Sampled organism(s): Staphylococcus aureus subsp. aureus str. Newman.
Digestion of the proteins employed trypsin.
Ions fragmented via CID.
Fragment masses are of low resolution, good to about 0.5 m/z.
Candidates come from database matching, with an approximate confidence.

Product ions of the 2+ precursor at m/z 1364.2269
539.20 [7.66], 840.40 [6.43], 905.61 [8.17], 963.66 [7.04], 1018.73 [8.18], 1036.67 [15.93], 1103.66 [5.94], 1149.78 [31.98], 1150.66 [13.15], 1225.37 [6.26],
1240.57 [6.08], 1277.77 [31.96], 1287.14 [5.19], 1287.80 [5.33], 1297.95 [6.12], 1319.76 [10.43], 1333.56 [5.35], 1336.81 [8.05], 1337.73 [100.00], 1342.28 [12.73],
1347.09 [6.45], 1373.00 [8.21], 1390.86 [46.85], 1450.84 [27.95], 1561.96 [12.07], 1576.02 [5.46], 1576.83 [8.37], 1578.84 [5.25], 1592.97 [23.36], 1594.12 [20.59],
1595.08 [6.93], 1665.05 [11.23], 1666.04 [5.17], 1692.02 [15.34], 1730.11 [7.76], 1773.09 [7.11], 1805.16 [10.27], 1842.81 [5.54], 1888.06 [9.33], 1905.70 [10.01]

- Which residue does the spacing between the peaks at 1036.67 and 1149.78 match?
  The peaks are 113.11 apart, matching leucine or isoleucine (L/I) with residue mass 113.08.

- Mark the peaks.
  840.40 (y(7)+); 1240.57 (y(11)+); 1337.73 (y(12)+ +P); 1450.84 (y(13)+ +I); 1578.84 (y(14)+ +Q); 1692.02 (y(15)+ +L); 1805.16 (y(16)+ +L); 1036.67 (b(10)+); 1149.78 (b(11)+ +L); 1277.77 (b(12)+ +Q); 1390.86 (b(13)+ +I); 1773.09 (b(17)+); 1888.06 (b(18)+ +D); 1319.76 (y(12)-H2O+); 905.61 (b(9)-H2O+); 1018.73 (b(10)-H2O+); 1373.00 (b(13)-H2O+); 1150.66 (b(11)+ M+1)

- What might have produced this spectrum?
  1. TNVIHSGLTLLQIPEGVDWDGEVVK(+8) - 0.99

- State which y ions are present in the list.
  y7, y11, y12, y13, y14, y15 and y16.